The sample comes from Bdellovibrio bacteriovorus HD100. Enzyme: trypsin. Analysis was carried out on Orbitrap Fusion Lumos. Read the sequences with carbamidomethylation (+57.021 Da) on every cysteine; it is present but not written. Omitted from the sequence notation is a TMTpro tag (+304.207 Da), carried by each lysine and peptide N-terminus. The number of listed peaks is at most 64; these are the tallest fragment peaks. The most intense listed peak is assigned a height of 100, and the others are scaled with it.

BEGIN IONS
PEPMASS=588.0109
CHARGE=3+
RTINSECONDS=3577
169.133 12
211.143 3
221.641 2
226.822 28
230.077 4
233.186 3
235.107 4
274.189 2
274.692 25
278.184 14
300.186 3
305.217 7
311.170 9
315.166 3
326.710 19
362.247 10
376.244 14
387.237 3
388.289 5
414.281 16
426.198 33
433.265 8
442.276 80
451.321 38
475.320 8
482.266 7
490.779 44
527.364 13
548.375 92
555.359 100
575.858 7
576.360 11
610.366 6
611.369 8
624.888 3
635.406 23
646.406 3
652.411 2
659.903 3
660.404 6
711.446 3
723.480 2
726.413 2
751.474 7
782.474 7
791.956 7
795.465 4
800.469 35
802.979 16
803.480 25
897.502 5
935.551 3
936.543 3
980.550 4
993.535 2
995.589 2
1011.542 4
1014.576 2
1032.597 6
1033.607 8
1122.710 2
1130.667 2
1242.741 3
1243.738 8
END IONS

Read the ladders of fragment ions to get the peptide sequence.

Converting the precursor at m/z 588.0109 (3+) to neutral mass gives 1761.011 Da.

y-ion series, C-terminus onward, starting at 19.018 (water plus a proton):
y1 451.321: +432.303 = K(+304.21)
y2 548.375: +97.054 = P
y3 635.406: +87.031 = S
y4 782.474: +147.068 = F
y5 897.502: +115.028 = D
y6 1011.542: +114.040 = N
Subtracting the last y ion from MH+: 750.48 = an unassigned stretch

b ladder from the N-terminus, baseline proton = 1.007:
b1 442.276: +441.269 = H with the terminal +304.21
b2 555.359: +113.083 = L/I
b3 652.411: +97.052 = P
b4 751.474: +99.063 = V
b6 980.550: +229.076 = perhaps D + N (order unknown)

The peptide matched here is HLPVNDFSPK; its mass is calculated as 1761.007 Da. The steps do not tell L from I, so the letters chosen there are not shown by the ladders.

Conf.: high
Annotated peaks:
y1: 451.321
y2: 548.375
y2++: 274.692
y3: 635.406
y4: 782.474
y5: 897.502
y6: 1011.542
b1: 442.276
b1++: 221.641
b2: 555.359
b2++: 278.184
b3: 652.411
b3++: 326.710
b4: 751.474
b4++: 376.244
b5++: 433.265
b6: 980.550
b6++: 490.779
y6-H2O: 993.535
b6-NH3++: 482.266
a1: 414.281
a2: 527.364
a4: 723.480
internal LP: 211.143
internal ND: 230.077
internal FS: 235.107
internal PVN: 311.170
internal PVND: 426.198
intact tag: 305.217